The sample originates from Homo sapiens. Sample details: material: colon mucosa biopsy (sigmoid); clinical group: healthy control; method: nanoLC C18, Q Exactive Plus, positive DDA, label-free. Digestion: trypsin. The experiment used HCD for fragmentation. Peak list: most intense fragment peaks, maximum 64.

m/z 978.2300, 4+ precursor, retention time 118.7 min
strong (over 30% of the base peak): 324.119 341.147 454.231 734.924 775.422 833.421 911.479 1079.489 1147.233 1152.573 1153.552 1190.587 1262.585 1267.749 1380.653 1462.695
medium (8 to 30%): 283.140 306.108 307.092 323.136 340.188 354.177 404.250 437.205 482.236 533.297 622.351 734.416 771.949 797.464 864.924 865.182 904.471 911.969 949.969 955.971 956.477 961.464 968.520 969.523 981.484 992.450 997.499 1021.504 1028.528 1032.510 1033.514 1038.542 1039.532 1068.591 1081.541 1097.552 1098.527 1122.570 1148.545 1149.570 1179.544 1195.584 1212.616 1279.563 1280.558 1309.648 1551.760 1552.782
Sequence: NPELPNAAQAQKEEQLKIDEAESLNDEELEEKEK at M+1
P(correct): 0.65
Not ruled out: NPELPN[Deamidated]AAQAQKEEQLKIDEAESLNDEELEEKEK (0.10); NPELPNAAQAQKEEQ[Deamidated]LKIDEAESLNDEELEEKEK (0.10)
Protein: SWI/SNF-related matrix-associated actin-dependent regulator of chromatin subfamily A member 5 (SMARCA5, O60264)
Taxon: Homo sapiens
Observed mass: 3908.891 Da (M+1 peak)
Peak annotations for the leading candidate: 283.140 -> internal PNA | 323.136 -> b3-H2O | 324.119 -> b3-NH3 | 340.188 -> internal PEL | 341.147 -> b3 | 354.177 -> internal PNAA | 404.250 -> y3 | 437.205 -> b4-NH3 | 454.231 -> b4 | 482.236 -> internal PNAAQ | 533.297 -> y4 | 775.422 -> y6 | 904.471 -> y7 | 1033.514 -> y8 | 1122.570 -> y19-NH3 2+ | 1148.545 -> y9 | 1152.573 -> y30 3+ | 1262.585 -> y10 | 1462.695 -> y12 | 1551.760 -> y26 2+